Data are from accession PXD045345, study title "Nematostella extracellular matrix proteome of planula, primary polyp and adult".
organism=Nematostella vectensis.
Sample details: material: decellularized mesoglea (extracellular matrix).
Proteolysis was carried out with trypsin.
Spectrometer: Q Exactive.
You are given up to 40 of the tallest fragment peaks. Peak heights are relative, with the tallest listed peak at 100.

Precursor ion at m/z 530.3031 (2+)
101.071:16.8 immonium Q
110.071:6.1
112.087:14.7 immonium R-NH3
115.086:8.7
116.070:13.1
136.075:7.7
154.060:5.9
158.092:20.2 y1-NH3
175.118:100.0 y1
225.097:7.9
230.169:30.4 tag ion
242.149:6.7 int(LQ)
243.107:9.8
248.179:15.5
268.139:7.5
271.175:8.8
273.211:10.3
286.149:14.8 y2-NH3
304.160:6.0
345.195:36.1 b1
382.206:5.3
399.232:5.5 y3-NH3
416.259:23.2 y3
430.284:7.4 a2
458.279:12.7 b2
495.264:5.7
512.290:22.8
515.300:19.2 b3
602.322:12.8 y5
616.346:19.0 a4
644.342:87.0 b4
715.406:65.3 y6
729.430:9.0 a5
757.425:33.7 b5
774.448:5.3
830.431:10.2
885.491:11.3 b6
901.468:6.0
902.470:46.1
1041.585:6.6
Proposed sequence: [TMT6plex]-DIGELQR (prob. 0.99)
Calculated monoisotopic mass: 1058.5923 Da | Error: -0.6 ppm | Observed mass: 1058.592 Da | Residues the ladder does not order: none